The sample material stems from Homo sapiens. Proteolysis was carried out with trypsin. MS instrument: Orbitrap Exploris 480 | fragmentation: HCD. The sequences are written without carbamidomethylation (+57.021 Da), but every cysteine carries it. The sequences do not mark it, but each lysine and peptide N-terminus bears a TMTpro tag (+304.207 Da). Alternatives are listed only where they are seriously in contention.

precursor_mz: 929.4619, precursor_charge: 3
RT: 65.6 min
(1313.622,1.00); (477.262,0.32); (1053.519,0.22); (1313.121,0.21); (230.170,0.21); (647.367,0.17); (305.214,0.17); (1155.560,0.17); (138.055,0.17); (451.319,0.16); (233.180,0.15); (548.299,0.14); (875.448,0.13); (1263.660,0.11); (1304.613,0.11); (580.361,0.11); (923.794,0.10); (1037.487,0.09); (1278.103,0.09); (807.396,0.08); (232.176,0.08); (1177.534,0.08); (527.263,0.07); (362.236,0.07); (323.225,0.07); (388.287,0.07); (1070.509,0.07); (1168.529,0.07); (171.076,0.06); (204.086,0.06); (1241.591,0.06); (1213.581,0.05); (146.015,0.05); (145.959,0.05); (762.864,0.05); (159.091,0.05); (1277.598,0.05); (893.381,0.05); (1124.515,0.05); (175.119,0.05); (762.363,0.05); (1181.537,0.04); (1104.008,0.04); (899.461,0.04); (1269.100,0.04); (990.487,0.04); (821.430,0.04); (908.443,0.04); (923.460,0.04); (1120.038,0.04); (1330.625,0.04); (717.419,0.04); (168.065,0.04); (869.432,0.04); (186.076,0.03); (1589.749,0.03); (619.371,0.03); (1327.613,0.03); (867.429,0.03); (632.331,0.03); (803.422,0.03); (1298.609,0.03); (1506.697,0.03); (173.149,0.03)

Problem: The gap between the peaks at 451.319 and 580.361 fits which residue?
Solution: The two peaks differ by 129.042; this matches glutamate (E), residue mass 129.043.

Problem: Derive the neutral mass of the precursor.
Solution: Evaluating 3 × (m/z − 1.00728) gives 2785.364 Da.

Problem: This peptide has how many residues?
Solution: The peptide is 19 residues long.

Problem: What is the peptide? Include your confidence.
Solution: GDAVCTESGWRPLPSCEEK [0.99]

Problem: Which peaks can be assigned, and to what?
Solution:
| m/z | ion |
|---|---|
| 451.319 | y1 |
| 580.361 | y2 |
| 869.432 | y4 |
| 1053.519 | y6 |
| 527.263 | y6^2 |
| 1263.660 | y8 |
| 632.331 | y8^2 |
| 803.422 | y10^2 |
| 875.448 | y12^2 |
| 990.487 | y14^2 |
| 1070.509 | y15^2 |
| 1120.038 | y16^2 |
| 1155.560 | y17^2 |
| 362.236 | b1 |
| 477.262 | b2 |
| 548.299 | b3 |
| 647.367 | b4 |
| 807.396 | b5 |
| 908.443 | b6 |
| 1037.487 | b7 |
| 1124.515 | b8 |
| 1181.537 | b9 |
| 762.363 | b11^2 |
| 867.429 | b13^2 |
| 1104.008 | b17^2 |
| 1168.529 | b18^2 |
| 1506.697 | b11-NH3 |
| 619.371 | a4 |
| 923.460 | precursor-H2O^3 |
| 923.794 | precursor-NH3^3 |
| 159.091 | imm. W |
| 305.214 | cleaved tag |
| 762.864 | b11^2 iso1 |

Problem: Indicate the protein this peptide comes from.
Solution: Complement factor H (CFH, P08603), residues 247 to 265.

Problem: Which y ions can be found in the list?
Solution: y1, y2, y4, y6, y8, y10, y12, y14, y15, y16 and y17.

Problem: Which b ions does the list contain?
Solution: b1, b2, b3, b4, b5, b6, b7, b8, b9, b11, b13, b17 and b18.